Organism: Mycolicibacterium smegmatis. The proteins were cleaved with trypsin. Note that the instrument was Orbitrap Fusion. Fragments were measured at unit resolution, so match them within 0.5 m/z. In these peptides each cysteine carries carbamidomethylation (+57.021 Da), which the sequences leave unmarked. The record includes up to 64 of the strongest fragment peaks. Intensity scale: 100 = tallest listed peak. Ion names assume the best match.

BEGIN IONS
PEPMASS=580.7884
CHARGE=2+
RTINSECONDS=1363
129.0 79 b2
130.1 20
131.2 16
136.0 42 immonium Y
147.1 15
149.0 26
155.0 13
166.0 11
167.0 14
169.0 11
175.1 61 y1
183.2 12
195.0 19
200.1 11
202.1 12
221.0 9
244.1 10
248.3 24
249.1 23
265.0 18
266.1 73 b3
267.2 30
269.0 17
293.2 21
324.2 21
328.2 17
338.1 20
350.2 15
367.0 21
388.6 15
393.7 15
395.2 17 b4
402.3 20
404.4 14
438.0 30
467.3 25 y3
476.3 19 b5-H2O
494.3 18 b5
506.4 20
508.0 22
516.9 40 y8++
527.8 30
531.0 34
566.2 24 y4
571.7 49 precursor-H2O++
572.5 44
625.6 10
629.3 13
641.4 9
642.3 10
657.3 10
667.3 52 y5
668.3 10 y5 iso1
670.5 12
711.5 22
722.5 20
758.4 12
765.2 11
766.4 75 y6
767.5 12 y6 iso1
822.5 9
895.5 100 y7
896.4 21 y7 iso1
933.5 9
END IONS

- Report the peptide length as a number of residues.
  The peptide has 10 residues.

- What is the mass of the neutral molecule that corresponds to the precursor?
  The value is 1159.562 Da, the product of (m/z − 1.00728) and 2.

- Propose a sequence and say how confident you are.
  AGHEVTVYER (99%)

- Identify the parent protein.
  Glutamate synthase, NADH/nadph, small subunit (MSMEG_3226, A0QXA2), residues 176 to 185.

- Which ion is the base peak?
  m/z 895.5 = y7; the last 7 residues (EVTVYER), charge 1+.

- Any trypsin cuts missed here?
  The peptide contains none.

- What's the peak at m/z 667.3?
  m/z 667.3 is due to y5, that is, the last 5 residues (TVYER), charge 1+.